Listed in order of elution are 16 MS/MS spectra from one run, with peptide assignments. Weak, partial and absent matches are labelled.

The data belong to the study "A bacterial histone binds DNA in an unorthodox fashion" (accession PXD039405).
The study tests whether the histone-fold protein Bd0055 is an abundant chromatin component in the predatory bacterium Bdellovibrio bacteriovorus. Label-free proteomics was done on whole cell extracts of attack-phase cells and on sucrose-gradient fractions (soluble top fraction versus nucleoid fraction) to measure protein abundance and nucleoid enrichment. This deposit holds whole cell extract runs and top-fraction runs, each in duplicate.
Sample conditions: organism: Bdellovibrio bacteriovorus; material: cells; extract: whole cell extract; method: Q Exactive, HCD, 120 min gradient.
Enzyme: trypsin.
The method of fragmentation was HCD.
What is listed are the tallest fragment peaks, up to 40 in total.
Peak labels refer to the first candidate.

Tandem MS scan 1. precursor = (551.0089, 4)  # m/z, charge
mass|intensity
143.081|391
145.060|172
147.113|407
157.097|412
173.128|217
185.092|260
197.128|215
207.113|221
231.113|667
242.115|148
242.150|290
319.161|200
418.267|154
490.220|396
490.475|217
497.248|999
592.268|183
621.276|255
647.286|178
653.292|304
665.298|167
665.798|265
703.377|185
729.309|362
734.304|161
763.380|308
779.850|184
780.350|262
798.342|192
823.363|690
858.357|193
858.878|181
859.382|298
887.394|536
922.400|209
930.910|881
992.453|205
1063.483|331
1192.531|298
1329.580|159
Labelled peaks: 143.081 = b(2) | 145.060 = int SG | 147.113 = y(1) | 157.097 = int PS-CO | 185.092 = int PS | 197.128 = int VP | 242.115 = int PSG | 242.150 = b(3) | 319.161 = y(3) | 490.220 = y(19)++++ | 490.475 = y(19)++++ 13C | 653.292 = y(19)+++ | 665.298 = y(11)++ | 665.798 = y(11)++ 13C | 703.377 = y(6) | 779.850 = y(14)++ | 780.350 = y(14)++ 13C | 823.363 = y(15)++ | 858.878 = y(16)++ | 859.382 = y(16)++ 13C | 887.394 = y(17)++ | 922.400 = y(18)-NH3++ | 930.910 = y(18)++ | 992.453 = y(8) | 1063.483 = y(9) | 1192.531 = y(10) | 1329.580 = y(11)
Putative IDs:
1) AAVPSGASTGAHEAC[+57.0215]ELRDGDK via the M+2 peak (prob. 99%)
Mods: carbamidomethylation on C15; Theoretical neutral mass: 2198.0022 Da; Precursor neutral mass: 2200.006 Da (M+2 peak)

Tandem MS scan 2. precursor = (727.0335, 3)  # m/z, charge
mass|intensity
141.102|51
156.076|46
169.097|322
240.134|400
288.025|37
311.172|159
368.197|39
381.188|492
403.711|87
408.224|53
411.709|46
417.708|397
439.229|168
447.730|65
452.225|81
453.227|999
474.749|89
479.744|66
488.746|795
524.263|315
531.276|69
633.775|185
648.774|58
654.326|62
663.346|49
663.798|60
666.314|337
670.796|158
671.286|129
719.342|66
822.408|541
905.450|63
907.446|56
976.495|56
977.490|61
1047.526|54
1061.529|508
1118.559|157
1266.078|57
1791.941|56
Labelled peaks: 141.102 = int AP-CO | 156.076 = y(1) | 169.097 = int AP | 240.134 = int AAP | 311.172 = int AAPA | 381.188 = y(4) | 408.224 = int PAAPA | 411.709 = y(9)++ | 417.708 = b(8)++ | 452.225 = y(5) | 453.227 = b(9)++ | 479.744 = b(10)-H2O++ | 488.746 = b(10)++ | 524.263 = b(11)++ | 531.276 = y(12)++ | 654.326 = y(7) | 666.314 = b(6) | 822.408 = y(9) | 905.450 = b(9) | 976.495 = b(10) | 977.490 = y(22)-NH3++ | 1047.526 = b(11) | 1061.529 = y(12) | 1118.559 = b(12)
Putative IDs:
1) HAK[+58.0055]EAAPAAAAAPAAPATTAPAGH (prob. 35%)
Precursor neutral mass: 2178.079 Da

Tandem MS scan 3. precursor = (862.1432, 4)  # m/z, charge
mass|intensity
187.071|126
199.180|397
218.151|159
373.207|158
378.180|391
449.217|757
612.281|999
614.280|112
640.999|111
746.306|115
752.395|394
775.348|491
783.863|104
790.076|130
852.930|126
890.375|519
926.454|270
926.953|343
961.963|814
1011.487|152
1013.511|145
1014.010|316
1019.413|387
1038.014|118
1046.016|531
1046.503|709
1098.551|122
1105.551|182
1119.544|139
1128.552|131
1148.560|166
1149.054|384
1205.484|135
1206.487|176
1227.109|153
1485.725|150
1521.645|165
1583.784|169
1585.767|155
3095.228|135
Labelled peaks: 187.071 = int GE | 199.180 = a(2) | 218.151 = y(2) | 378.180 = y(3) | 449.217 = y(4) | 612.281 = y(5) | 752.395 = b(7) | 775.348 = y(6) | 890.375 = y(7) | 926.454 = b(18)++ | 926.953 = b(18)++ 13C | 961.963 = b(19)++ | 1019.413 = y(8) | 1046.016 = b(21)++ | 1119.544 = b(22)++ | 1205.484 = y(10) | 1206.487 = y(10) 13C | 1521.645 = y(28)++ | 1583.784 = b(16)
Putative IDs:
1) IISSDHVTTESGTGVVHMAPAFGEEDYYAC[+57.0215]AK via the M+3 peak (prob. 90%)
Mods: carbamidomethylation on C30; Theoretical neutral mass: 3441.5493 Da; Precursor neutral mass: 3444.544 Da (M+3 peak)

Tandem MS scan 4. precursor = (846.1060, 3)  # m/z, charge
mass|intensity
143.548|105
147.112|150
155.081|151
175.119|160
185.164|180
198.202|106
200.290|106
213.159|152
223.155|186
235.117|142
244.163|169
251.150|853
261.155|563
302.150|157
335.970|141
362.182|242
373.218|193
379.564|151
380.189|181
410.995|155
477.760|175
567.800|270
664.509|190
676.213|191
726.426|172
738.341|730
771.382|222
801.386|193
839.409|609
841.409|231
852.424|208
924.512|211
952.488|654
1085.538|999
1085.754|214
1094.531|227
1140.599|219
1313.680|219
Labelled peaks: 147.112 = y(1) | 185.164 = int LV-CO | 213.159 = int LV | 223.155 = a(2) | 235.117 = int PH | 251.150 = b(2) | 362.182 = b(3)-H2O | 380.189 = b(3) | 567.800 = b(10)-H2O++ | 738.341 = y(7) | 839.409 = b(7) | 952.488 = b(8) | 1085.538 = y(10)
Putative IDs:
1) HLEQSLMLVTALNPHIGYDNAAK via the M+1 peak (prob. 90%)
Mods: none; Theoretical neutral mass: 2534.2951 Da; Precursor neutral mass: 2535.296 Da (M+1 peak)

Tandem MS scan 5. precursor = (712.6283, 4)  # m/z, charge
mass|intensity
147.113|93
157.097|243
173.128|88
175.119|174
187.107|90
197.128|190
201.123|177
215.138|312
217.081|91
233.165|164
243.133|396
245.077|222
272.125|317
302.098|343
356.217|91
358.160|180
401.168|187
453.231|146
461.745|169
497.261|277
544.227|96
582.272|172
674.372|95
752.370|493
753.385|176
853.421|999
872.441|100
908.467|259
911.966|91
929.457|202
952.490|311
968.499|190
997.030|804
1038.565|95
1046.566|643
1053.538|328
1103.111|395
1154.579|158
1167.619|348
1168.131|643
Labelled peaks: 157.097 = b(2) | 173.128 = int TV-CO | 175.119 = y(1) | 201.123 = int TV | 215.138 = int EI-CO | 217.081 = int DE-CO | 243.133 = int EI | 245.077 = int DE | 272.125 = b(3) | 302.098 = int GDE | 356.217 = int IEI | 358.160 = int DEI | 401.168 = b(4) | 453.231 = y(3) | 582.272 = y(4) | 752.370 = y(6) | 853.421 = y(7) | 911.966 = y(15)++ | 952.490 = y(8) | 997.030 = y(17)++ | 1046.566 = y(18)++ | 1053.538 = y(9) | 1103.111 = y(19)++ | 1154.579 = y(10) | 1167.619 = y(20)++ | 1168.131 = y(20)++ 13C
Putative IDs:
1) VGDEIEIVGIRPTQK[+58.0055]TTVTGIEMFR (prob. 70%)
Precursor neutral mass: 2846.484 Da

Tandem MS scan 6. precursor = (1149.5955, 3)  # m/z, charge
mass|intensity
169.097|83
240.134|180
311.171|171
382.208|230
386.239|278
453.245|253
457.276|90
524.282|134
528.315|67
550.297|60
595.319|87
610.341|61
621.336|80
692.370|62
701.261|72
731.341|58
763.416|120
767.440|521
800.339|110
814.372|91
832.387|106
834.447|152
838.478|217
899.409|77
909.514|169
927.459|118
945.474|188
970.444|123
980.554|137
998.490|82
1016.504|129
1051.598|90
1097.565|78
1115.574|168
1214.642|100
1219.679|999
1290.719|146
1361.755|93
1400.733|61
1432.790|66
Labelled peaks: 169.097 = int AP | 240.134 = int AAP | 311.171 = int AAAP | 382.208 = int PAAAA | 386.239 = y(4) | 453.245 = int PAAAAA | 457.276 = y(5) | 528.315 = y(6) | 610.341 = y(15)++ | 731.341 = b(7) | 767.440 = y(9) | 814.372 = b(8)-H2O | 832.387 = b(8) | 838.478 = y(10) | 909.514 = y(11) | 927.459 = b(9)-H2O | 945.474 = b(9) | 980.554 = y(12) | 998.490 = b(10)-H2O | 1016.504 = b(10) | 1051.598 = y(13) | 1097.565 = b(11)-H2O | 1115.574 = b(11) | 1214.642 = b(12) | 1219.679 = y(15) | 1290.719 = y(16) | 1361.755 = y(17) | 1432.790 = y(18)
Putative IDs:
1) MITGAEQTIAVVNAQEEEVAAAPAAAAAPAAAAPAAK via the M+1 peak (prob. 98%)
Mods: none; Theoretical neutral mass: 3444.7559 Da; Precursor neutral mass: 3445.765 Da (M+1 peak)

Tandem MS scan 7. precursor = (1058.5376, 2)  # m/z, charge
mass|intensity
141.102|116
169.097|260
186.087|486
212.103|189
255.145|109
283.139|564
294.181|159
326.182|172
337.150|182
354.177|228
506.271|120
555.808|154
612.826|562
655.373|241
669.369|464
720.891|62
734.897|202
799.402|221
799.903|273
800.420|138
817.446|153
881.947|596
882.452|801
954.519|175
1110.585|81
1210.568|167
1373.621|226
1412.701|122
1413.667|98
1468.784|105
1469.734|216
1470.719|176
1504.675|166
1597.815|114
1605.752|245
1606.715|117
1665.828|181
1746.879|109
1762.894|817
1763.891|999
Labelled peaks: 186.087 = b(2) | 255.145 = a(3) | 283.139 = b(3) | 294.181 = int PPV | 326.182 = a(4) | 337.150 = b(4)-NH3 | 354.177 = b(4) | 881.947 = y(17)++ | 882.452 = y(17)++ 13C | 1412.701 = y(13) | 1469.734 = y(14) | 1665.828 = y(16) | 1762.894 = y(17) | 1763.891 = y(17) 13C
Putative IDs:
1) ANPAPPVGPALGQHGVNIMEF (prob. 90%)
Mods: none; Theoretical neutral mass: 2115.0571 Da; Precursor mass error: +1.7 ppm; Precursor neutral mass: 2115.061 Da

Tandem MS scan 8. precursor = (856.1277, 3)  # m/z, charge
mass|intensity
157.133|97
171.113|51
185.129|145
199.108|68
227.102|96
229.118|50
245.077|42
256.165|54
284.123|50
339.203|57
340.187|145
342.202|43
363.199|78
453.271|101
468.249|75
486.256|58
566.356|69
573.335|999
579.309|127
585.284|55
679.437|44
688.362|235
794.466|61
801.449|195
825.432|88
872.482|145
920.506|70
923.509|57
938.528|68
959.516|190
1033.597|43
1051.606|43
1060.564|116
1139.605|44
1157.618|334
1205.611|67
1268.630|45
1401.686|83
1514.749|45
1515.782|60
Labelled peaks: 157.133 = a(2) | 171.113 = int PT-CO | 185.129 = b(2) | 199.108 = int PT | 227.102 = int EP | 229.118 = int LD | 245.077 = int DE | 256.165 = b(3) | 339.203 = b(4)-H2O | 340.187 = int PEI | 342.202 = int LLD | 363.199 = y(3) | 453.271 = int PEIL | 468.249 = b(5)-H2O | 486.256 = b(5) | 566.356 = int PEILL | 573.335 = y(5) | 579.309 = y(11)++ | 585.284 = int PTSALD | 679.437 = int PEILLL | 688.362 = y(6) | 801.449 = y(7) | 825.432 = b(8) | 872.482 = y(8) | 920.506 = b(9)-H2O | 938.528 = b(9) | 959.516 = y(9) | 1033.597 = b(10)-H2O | 1051.606 = b(10) | 1060.564 = y(10) | 1139.605 = y(11)-H2O | 1157.618 = y(11) | 1401.686 = y(13)
Putative IDs:
1) ALATEPEILLLDEPTSALDPISTR via the M+1 peak (prob. 99%)
Mods: none; Theoretical neutral mass: 2564.3585 Da; Precursor neutral mass: 2565.361 Da (M+1 peak)

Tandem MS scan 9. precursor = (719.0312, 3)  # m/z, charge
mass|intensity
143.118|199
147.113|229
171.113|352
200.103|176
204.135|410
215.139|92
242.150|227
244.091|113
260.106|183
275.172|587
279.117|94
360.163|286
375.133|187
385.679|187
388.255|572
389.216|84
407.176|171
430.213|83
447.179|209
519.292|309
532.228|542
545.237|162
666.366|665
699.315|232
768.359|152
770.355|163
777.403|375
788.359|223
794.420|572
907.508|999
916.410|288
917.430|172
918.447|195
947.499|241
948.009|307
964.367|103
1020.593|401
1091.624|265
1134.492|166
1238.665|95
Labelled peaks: 143.118 = a(2) | 147.113 = y(1) | 171.113 = b(2) | 200.103 = int AQ | 204.135 = y(2) | 242.150 = int LQ | 244.091 = int QD | 260.106 = int MQ | 275.172 = y(3) | 279.117 = int FM | 375.133 = int MQD | 388.255 = y(4) | 389.216 = int LQF | 407.176 = int QFM | 430.213 = b(4) | 519.292 = y(5) | 545.237 = b(5) | 666.366 = y(6) | 699.315 = b(7)-H2O | 770.355 = b(8)-H2O | 777.403 = y(7)-NH3 | 788.359 = b(8) | 794.420 = y(7) | 907.508 = y(8) | 916.410 = b(9) | 918.447 = y(17)-NH3++ | 1020.593 = y(9) | 1091.624 = y(10) | 1134.492 = b(11) | 1238.665 = y(11)
Putative IDs:
1) VAMQDATAQM[+15.9949]ALLQFMLAGK via the M+1 peak (prob. 99%)
Mods: oxidation on M10; Theoretical neutral mass: 2153.0683 Da; Precursor neutral mass: 2154.072 Da (M+1 peak)

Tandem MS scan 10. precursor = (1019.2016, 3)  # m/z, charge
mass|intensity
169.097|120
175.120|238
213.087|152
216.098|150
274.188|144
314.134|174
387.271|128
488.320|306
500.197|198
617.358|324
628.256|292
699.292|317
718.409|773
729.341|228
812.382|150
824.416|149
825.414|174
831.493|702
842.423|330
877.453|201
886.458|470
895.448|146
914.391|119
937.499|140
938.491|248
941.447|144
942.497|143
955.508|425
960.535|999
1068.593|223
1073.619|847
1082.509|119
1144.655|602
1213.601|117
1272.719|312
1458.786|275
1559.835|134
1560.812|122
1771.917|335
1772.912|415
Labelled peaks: 175.120 = y(1) | 213.087 = int PD | 216.098 = int NT | 274.188 = y(2) | 314.134 = int PDT | 387.271 = y(3) | 488.320 = y(4) | 500.197 = int PDTGE | 617.358 = y(5) | 628.256 = int PDTGEQ | 718.409 = y(6) | 729.341 = b(7) | 824.416 = b(8)-H2O | 825.414 = b(8)-H2O 13C | 831.493 = y(7) | 842.423 = b(8) | 877.453 = y(16)-H2O++ | 886.458 = y(16)++ | 937.499 = b(9)-H2O | 938.491 = b(9)-NH3 | 955.508 = b(9) | 960.535 = y(8) | 1068.593 = b(10) | 1073.619 = y(9) | 1144.655 = y(10) | 1272.719 = y(11) | 1458.786 = y(13) | 1559.835 = y(14) | 1771.917 = y(16) | 1772.912 = y(16) 13C
Putative IDs:
1) LGVNTEDLLISQPDTGEQALEITETLVR via the M+1 peak (prob. 99%)
Mods: none; Theoretical neutral mass: 3053.5768 Da; Precursor neutral mass: 3054.583 Da (M+1 peak)

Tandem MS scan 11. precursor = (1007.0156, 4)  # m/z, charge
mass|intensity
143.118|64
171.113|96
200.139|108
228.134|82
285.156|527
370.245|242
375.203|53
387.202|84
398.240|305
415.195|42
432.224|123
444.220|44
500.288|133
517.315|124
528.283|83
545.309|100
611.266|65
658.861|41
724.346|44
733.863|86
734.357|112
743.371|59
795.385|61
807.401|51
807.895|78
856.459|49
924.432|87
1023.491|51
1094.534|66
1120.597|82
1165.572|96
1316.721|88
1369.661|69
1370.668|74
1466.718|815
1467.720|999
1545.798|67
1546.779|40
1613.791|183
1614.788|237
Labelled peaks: 658.861 = y(12)++ | 1120.597 = y(10) | 1165.572 = y(23)-H2O++ | 1316.721 = y(12) | 1545.798 = y(15)
Putative IDs:
1) SGTLTYEAVGQLTALGIGQSTC[+57.0215]VGIGGDPVNGTNFIDVLK via the M+2 peak (prob. 35%)
Precursor neutral mass: 4024.033 Da (M+2 peak)

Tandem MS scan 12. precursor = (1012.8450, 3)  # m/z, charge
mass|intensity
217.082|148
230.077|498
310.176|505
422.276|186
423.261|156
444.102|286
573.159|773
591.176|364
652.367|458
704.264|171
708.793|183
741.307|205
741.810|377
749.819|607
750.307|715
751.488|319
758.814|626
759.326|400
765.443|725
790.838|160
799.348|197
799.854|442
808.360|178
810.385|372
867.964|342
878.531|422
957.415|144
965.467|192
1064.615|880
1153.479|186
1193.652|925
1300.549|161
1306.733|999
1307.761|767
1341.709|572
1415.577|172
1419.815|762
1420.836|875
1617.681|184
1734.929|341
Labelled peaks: 217.082 = int DT | 230.077 = int DN | 422.276 = y(3) | 652.367 = y(5) | 749.819 = b(15)-H2O++ | 750.307 = b(15)-NH3++ | 758.814 = b(15)++ | 765.443 = y(6) | 799.348 = b(16)-H2O++ | 799.854 = b(16)-H2O++ 13C | 808.360 = b(16)++ | 810.385 = b(8) | 878.531 = y(7) | 1064.615 = y(8) | 1153.479 = b(12) | 1193.652 = y(9) | 1300.549 = b(13) | 1306.733 = y(10) | 1415.577 = b(14) | 1419.815 = y(11)
Putative IDs:
1) ATNGDTHLGGDNFDTVILEWLITEFKK via the M+2 peak (prob. 99%)
Mods: none; Theoretical neutral mass: 3033.5084 Da; Precursor neutral mass: 3035.513 Da (M+2 peak)

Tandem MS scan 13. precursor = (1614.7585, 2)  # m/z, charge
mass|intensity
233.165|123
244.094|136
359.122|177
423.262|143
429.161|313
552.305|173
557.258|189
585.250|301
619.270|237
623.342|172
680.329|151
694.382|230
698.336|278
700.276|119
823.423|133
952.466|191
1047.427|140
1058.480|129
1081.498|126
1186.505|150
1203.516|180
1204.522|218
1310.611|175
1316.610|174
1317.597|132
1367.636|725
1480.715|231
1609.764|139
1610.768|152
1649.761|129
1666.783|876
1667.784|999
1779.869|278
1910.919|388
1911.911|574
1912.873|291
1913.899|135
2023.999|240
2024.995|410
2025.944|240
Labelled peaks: 233.165 = a(2) | 244.094 = int NE | 359.122 = int NED | 423.262 = y(3) | 429.161 = int DPDT | 552.305 = y(4) | 585.250 = int PDTDGV | 619.270 = b(5) | 623.342 = y(5) | 694.382 = y(6) | 823.423 = y(7) | 952.466 = y(8) | 1047.427 = b(9) | 1081.498 = y(9) | 1186.505 = b(11)-NH3 | 1203.516 = b(11) | 1204.522 = b(11) 13C | 1310.611 = y(12) | 1316.610 = b(12) | 1367.636 = y(13) | 1480.715 = y(14) | 1609.764 = y(15) | 1610.768 = y(15) 13C | 1649.761 = y(16)-NH3 | 1666.783 = y(16) | 1667.784 = y(16) 13C | 1779.869 = y(17) | 1910.919 = y(18) | 1911.911 = y(18) 13C | 2023.999 = y(19) | 2024.995 = y(19) 13C
Putative IDs:
1) LFNEDPDTDGVIMIGEIGGTAEEEAAEYIK via the M+2 peak (prob. 99%)
Mods: none; Theoretical neutral mass: 3225.4911 Da; Precursor neutral mass: 3227.502 Da (M+2 peak)

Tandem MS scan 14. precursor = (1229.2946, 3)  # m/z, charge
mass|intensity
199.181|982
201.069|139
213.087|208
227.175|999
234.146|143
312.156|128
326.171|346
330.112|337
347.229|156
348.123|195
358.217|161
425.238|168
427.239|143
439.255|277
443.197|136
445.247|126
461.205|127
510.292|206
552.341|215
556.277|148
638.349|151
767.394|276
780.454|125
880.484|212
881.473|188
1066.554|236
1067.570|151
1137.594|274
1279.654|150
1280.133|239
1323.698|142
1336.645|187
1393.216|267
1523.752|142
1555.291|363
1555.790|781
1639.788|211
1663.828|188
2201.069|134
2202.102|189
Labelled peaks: 199.181 = a(2) | 213.087 = int PD | 227.175 = b(2) | 234.146 = y(2) | 326.171 = int PDI | 330.112 = int MSE-H2O | 347.229 = y(3) | 348.123 = int MSE | 358.217 = b(3) | 427.239 = b(4)-H2O | 439.255 = int PDIL | 445.247 = b(4) | 461.205 = int IMSE | 510.292 = y(4) | 552.341 = int PDILL | 556.277 = b(5)-H2O | 638.349 = y(5) | 767.394 = y(6) | 880.484 = y(7) | 1066.554 = y(8) | 1137.594 = y(9) | 1280.133 = y(22)++ | 1323.698 = y(11) | 1336.645 = y(23)++ | 1393.216 = y(24)++ | 1523.752 = y(13) | 1555.790 = y(27)++ | 1663.828 = y(29)++ | 2202.102 = y(19)
Putative IDs:
1) LIMSEPDILLLDEPTN[+0.9840]HLDAESVAWLEQYLSK via the M+2 peak (prob. 50%)
2) LIMSEPDILLLDEPTNHLDAESVAWLEQYLSK via the M+3 peak (prob. 40%)
Precursor neutral mass: 3684.862 Da (M+2 peak)

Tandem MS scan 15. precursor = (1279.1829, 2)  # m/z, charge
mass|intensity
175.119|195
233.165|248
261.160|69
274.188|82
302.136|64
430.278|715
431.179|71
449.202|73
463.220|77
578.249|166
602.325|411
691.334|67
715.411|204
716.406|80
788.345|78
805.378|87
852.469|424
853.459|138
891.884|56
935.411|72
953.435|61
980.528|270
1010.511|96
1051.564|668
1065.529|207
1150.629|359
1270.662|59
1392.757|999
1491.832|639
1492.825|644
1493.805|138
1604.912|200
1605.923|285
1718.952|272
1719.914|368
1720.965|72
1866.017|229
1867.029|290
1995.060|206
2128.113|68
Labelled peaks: 175.119 = y(1) | 233.165 = a(2) | 261.160 = b(2) | 274.188 = y(2) | 302.136 = int SDV | 430.278 = y(4) | 431.179 = int SDVE | 463.220 = b(4) | 602.325 = y(6) | 691.334 = b(6) | 715.411 = y(7) | 852.469 = y(8) | 935.411 = b(8)-NH3 | 980.528 = y(9) | 1051.564 = y(10) | 1065.529 = b(9) | 1150.629 = y(11) | 1392.757 = y(13) | 1491.832 = y(14) | 1492.825 = y(14) 13C | 1604.912 = y(15) | 1605.923 = y(15) 13C | 1718.952 = y(16) | 1866.017 = y(17) | 1867.029 = y(17) 13C | 1995.060 = y(18)
Putative IDs:
1) FISDVEFNLVLEVAQHLGDGVVR via the M+1 peak (prob. 99%)
Mods: none; Theoretical neutral mass: 2555.3384 Da; Precursor neutral mass: 2556.351 Da (M+1 peak)

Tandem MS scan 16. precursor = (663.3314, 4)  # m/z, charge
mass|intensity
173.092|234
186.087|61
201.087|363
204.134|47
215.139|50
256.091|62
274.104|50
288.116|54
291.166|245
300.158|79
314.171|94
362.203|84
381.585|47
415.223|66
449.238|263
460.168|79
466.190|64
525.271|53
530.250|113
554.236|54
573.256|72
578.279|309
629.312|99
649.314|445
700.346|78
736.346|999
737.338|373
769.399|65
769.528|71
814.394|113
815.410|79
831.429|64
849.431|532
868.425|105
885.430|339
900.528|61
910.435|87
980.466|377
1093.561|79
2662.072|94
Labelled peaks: 173.092 = a(2) | 186.087 = int AN | 201.087 = b(2) | 204.134 = y(2) | 215.139 = int IT | 256.091 = int DGT-H2O | 274.104 = int DGT | 288.116 = int TDA | 291.166 = y(3) | 314.171 = b(3) | 362.203 = y(4) | 415.223 = b(4) | 449.238 = y(5) | 530.250 = b(5) | 578.279 = y(6) | 629.312 = b(6) | 649.314 = y(7) | 700.346 = b(7) | 736.346 = y(8) | 814.394 = b(8) | 849.431 = y(9) | 885.430 = b(9) | 980.466 = y(10) | 1093.561 = y(11)
Putative IDs:
1) AEITDVANAVLDGTDALMLSAESASGK via the M+1 peak (prob. 99%)
Mods: none; Theoretical neutral mass: 2648.2851 Da; Precursor neutral mass: 2649.296 Da (M+1 peak)